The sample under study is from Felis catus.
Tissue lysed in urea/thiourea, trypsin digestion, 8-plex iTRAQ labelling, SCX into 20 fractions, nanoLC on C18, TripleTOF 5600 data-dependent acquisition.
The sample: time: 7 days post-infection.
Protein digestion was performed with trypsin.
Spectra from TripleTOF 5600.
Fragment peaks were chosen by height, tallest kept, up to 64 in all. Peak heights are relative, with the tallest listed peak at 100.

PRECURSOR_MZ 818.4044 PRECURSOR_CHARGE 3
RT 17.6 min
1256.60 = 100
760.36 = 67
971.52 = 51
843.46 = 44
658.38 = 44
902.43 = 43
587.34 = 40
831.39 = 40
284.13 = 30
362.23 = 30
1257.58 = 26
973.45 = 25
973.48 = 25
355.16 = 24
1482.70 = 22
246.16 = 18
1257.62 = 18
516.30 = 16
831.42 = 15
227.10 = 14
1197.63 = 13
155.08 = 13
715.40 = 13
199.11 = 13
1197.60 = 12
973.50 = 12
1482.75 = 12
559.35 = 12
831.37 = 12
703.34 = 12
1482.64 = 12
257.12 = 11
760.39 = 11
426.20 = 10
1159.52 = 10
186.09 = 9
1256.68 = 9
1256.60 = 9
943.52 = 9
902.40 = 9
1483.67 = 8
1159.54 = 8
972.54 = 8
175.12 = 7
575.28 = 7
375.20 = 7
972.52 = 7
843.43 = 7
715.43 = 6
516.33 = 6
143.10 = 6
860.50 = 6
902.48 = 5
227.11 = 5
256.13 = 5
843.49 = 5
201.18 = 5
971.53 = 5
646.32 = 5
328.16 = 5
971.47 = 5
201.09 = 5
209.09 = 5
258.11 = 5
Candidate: (+304.21)-GPGAAGQQPEPGEAAAGGAAEEAR
Est. probability: 0.99
Mods: an iTRAQ 8-plex tag on the N-terminus; Elemental formula: C94[13C]7H161N32[15N]O38; Mass error: +1.1 ppm; Share of listed intensity explained: 72%; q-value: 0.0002; Protein match: Acyl-CoA binding domain containing 3 (ACBD3, A0ABI7WT68); Protein positions: 50-73; Protein's organism: Felis catus; Order not shown by the fragments: P2-G3, P9-E10, G12-E13, A20-E21, A23-R24
Ion assignments:
* 246.16 = y2 +AR
* 375.20 = y3 +E
* 575.28 = y5 +AE
* 646.32 = y6 +A
* 703.34 = y7 +G
* 760.36 = y8 +G
* 831.39 = y9 +A
* 902.43 = y10 +A
* 973.48 = y11 +A
* 1159.52 = y13 +GE
* 1256.60 = y14 +P
* 1482.70 = y16 +PE
* 362.23 = b1 +(+304.21)-G
* 516.30 = b3 +PG
* 587.34 = b4 +A
* 658.38 = b5 +A
* 715.40 = b6 +G
* 843.46 = b7 +Q
* 971.52 = b8 +Q
* 1197.63 = b10 +PE
* 559.35 = a4
* 155.08 = internal-PG
* 186.09 = internal-GQ
* 199.11 = internal-PE-CO
* 201.09 = internal-EA
* 209.09 = internal-PE-H2O
* 227.10 = internal-PE
* 257.12 = internal-QQ
* 258.11 = internal-GEA
* 284.13 = internal-EPG
* 328.16 = internal-AAGQ
* 355.16 = internal-QPE
* 426.20 = internal-PGEAA